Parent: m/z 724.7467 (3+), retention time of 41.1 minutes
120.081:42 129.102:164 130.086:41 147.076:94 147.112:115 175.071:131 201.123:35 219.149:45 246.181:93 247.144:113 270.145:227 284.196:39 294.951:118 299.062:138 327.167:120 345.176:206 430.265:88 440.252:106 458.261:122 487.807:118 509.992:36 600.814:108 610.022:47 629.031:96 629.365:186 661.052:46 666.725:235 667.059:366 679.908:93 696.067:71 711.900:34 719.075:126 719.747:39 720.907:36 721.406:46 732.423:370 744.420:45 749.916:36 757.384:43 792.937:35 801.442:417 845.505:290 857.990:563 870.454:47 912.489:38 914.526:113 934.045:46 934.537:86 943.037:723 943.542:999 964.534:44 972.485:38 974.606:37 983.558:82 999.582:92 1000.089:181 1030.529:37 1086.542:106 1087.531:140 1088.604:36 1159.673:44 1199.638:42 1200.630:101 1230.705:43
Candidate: SSIGLINEKAADKLGSTQIVK (very high, 99%)
PTMs: none; Formula: C94H166N26O32; Theoretical neutral mass: 2171.2161 Da; Precursor mass error: +1.0 ppm; Intensity explained: 80%; Backbone bonds with an ion: 15 of 20; Protein: BPI fold-containing family B member 1 (BPIFB1, Q8TDL5); Protein positions: 319-339; Species: Homo sapiens; Precursor neutral mass: 2171.218 Da
Peak identities:
ion	m/z
y1-H2O	129.102
y1-NH3	130.086
a2	147.076
y1	147.112
b2	175.071
int. SI	201.123
y2	246.181
b3-H2O	270.145
int. IGL	284.196
b4-H2O	327.167
b4	345.176
a5	430.265
b5-H2O	440.252
b5	458.261
y18+++	629.031
y18+++ isotope	629.365
y19+++	666.725
y19+++ isotope	667.059
y13++	679.908
b14-H2O++	711.900
precursor-NH3+++	719.075
b14++	720.907
b14++ isotope	721.406
y7	732.423
y14++	744.420
b16++	792.937
y15++	801.442
y8	845.505
y16++	857.990
y17++	914.526
y18-H2O++	934.045
y18-NH3++	934.537
y18++	943.037
y18++ isotope	943.542
y19++	999.582
y19++ isotope	1000.089
y11	1159.673
b12	1199.638
y12	1230.705

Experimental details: The sample was prepared from Homo sapiens. The protease used was trypsin. Fragmented using HCD.